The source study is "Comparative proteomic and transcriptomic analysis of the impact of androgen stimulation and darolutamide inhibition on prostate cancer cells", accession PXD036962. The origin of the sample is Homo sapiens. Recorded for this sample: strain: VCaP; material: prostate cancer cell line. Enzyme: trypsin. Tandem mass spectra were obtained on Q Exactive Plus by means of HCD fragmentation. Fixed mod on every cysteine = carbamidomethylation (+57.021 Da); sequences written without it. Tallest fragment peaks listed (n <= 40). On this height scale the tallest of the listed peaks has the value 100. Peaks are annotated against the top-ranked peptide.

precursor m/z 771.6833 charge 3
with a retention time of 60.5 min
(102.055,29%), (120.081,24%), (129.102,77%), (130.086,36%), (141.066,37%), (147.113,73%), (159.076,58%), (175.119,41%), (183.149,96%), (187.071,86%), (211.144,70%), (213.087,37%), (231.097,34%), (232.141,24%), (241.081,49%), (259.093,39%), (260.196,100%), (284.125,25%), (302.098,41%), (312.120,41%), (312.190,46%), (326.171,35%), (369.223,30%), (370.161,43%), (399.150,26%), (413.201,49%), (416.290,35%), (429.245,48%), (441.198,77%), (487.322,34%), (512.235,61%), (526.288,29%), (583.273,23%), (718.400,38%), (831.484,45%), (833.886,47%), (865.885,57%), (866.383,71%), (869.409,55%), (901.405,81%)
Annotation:
y1 +K 147.113
y2 +L 260.196
y4 +GV 416.290
y5 +A 487.322
y16²⁺ 865.885
y17²⁺ +A 901.405
b2 +GE 187.071
b3 +D 302.098
b4 +P 399.150
b5 +L 512.235
b6 +A 583.273
y1-H2O 129.102
y1-NH3 130.086
y16-CH4SO²⁺ 833.886
y17-CH4SO²⁺ 869.409
a2 159.076
int DPL 326.171
immonium E 102.055
y16²⁺ isotope 866.383
Candidate: GEDPLAGDQNDHDM[Oxidation]DSIAGVLK
Estimated confidence: 0.90
Elemental formula: C94H149N27O39S | Calculated mass: 2312.0227 Da | Cleavages seen: 9 of 21 | From protein: SLIT-ROBO Rho GTPase-activating protein 2 (SRGAP2, O75044) | Location: 545-566 | Protein's organism: Homo sapiens | Order taken from the database: G1-E2, G7-I17, G19-V20